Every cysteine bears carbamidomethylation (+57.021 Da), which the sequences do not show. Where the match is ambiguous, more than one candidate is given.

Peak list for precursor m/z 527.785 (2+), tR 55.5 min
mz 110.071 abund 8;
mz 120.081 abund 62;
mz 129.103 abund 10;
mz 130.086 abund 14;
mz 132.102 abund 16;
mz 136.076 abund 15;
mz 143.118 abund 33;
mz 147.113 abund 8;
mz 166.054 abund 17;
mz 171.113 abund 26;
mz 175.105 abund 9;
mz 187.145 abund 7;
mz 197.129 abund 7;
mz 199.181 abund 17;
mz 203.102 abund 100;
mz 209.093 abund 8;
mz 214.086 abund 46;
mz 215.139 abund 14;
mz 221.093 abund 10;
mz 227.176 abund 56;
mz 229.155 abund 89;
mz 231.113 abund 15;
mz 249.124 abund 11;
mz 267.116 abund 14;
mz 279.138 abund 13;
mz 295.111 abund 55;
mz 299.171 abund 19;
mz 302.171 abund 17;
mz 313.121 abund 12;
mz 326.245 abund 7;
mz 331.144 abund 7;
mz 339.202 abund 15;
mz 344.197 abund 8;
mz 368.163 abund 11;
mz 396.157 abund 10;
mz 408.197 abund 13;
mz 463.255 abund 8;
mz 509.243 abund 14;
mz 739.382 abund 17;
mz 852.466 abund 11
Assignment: TTICGIVYK [fair, 65%] / another sequence or form [speculative, 35%]
Measured neutral mass: 1053.555 Da
Ion assignments: y1 +K (147.113), y6 (739.382), y7 +I (852.466), b2 +TT (203.102), y1-18 (129.103), y1-17 (130.086), a2 (175.105), internal-ICG (331.144), immonium Y (136.076)

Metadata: The sample analysed here came from Danio rerio. Sample details: material: gut; genotype: wild type. Proteins were cut into peptides with trypsin. Spectra were recorded on Orbitrap Exploris 480 using HCD fragmentation.